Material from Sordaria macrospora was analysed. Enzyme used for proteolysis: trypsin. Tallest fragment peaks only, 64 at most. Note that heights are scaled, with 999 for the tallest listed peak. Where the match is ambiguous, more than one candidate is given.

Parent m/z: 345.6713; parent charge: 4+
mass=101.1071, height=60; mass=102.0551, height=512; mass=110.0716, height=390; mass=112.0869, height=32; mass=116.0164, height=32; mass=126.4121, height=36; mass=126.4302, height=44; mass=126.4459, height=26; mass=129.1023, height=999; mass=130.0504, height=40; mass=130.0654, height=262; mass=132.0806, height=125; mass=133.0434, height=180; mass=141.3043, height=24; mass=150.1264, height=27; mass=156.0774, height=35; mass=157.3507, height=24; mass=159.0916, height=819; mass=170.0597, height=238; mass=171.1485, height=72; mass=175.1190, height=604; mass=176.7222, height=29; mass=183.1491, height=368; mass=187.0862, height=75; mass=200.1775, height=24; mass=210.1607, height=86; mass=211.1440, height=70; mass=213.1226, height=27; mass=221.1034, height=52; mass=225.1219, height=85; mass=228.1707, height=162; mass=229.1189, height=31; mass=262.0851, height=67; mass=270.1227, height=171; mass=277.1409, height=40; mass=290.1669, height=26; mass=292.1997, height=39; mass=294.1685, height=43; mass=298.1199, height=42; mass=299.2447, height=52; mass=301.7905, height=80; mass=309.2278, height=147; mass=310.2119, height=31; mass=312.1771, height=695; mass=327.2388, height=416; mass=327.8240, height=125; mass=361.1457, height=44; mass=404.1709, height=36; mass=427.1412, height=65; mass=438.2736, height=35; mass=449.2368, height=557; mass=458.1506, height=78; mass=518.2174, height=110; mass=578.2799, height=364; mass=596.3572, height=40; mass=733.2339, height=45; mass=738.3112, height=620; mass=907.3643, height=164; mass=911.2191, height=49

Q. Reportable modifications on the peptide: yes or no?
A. Yes. Modification entry: carbamidomethylation on C6.

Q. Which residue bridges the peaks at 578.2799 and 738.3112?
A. The match is cysteine (C) with carbamidomethylation: gap 160.0313, residue mass 160.0306.

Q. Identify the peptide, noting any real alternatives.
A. KVVEWC(cam)EHHR
Probability: 99%

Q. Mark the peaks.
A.
101.1071	a1
102.0551	E immonium
110.0716	H immonium
112.0869	R-NH3 immonium
133.0434	C(cam) immonium
159.0916	W immonium
175.1190	y1
200.1775	a2
210.1607	b2-H2O
211.1440	b2-NH3
225.1219	y3(2+)
228.1707	b2
229.1189	VE internal
294.1685	y2-H2O
299.2447	a3
309.2278	b3-H2O
310.2119	b3-NH3
312.1771	y2
327.2388	b3
361.1457	y5-NH3(2+)
404.1709	EHH internal
427.1412	C(cam)EH internal
438.2736	b4-H2O
449.2368	y3
518.2174	y7-H2O(2+)
578.2799	y4
738.3112	y5
907.3643	y6-NH3